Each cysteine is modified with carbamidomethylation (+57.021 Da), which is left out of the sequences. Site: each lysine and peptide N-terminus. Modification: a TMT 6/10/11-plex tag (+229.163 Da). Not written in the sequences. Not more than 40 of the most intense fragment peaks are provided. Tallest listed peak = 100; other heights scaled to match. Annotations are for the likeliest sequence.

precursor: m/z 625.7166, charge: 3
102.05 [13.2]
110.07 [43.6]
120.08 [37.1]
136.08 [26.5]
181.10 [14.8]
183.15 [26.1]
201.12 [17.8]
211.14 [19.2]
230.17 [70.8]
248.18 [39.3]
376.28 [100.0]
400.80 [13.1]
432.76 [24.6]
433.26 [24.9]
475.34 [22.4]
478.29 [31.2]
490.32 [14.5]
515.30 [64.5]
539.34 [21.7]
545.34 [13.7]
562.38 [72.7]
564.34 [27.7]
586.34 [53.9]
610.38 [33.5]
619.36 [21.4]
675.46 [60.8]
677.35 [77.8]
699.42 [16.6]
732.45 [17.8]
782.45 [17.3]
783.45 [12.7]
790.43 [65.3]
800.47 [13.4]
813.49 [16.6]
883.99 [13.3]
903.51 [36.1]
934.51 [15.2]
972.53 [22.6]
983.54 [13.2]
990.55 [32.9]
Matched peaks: [(376.28, "y1"), (677.35, "b4"), (562.38, "y3"), (230.17, "tag ion"), (790.43, "b5"), (675.46, "y4"), (120.08, "immonium F"), (903.51, "b6"), (990.55, "b7"), (183.15, "int. PL-CO"), (972.53, "b7-H2O"), (475.34, "y2"), (211.14, "int. PL"), (201.12, "int. IS")]
Assignment: FGQDIISPLLSVK
Posterior probability: 99%
Mods: only the fixed ones; Calculated mass: 1874.1283 Da; Bonds covered: 8 of 12; Species: Felis catus; Observed mass: 1874.128 Da; Order not shown by the fragments: F1-D4, P8-L9

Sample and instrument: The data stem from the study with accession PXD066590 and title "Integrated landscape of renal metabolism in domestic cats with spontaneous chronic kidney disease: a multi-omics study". Organism of origin: Felis catus. The sample: material: kidney medulla. Digestion protease: trypsin. Recorded on Orbitrap Fusion Lumos.